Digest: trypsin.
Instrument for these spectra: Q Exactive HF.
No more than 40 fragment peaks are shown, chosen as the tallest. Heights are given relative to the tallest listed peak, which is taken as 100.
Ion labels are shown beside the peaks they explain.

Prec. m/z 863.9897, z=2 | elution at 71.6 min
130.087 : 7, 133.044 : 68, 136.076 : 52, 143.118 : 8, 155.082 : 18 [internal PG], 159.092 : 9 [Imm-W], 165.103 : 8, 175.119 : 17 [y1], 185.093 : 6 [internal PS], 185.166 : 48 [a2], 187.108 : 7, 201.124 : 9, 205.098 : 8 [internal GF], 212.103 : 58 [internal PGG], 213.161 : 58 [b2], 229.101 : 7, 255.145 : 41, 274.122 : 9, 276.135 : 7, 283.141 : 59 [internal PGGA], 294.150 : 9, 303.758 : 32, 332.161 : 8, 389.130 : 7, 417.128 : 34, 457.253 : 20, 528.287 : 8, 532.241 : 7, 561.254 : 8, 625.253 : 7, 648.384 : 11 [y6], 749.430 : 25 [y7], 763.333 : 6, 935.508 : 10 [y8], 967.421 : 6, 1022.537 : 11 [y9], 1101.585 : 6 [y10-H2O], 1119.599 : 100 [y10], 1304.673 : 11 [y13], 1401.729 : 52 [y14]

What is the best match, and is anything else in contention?
LVIPGGAPSWTGLGFVR (99%)

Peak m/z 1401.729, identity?
The m/z 1401.729 peak is y14, meaning the last 14 residues (PGGAPSWTGLGFVR), charge 1+.

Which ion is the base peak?
Ion y10 is the peak at m/z 1119.599: the last 10 residues (PSWTGLGFVR), charge 1+.

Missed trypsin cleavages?
Missed sites: 0.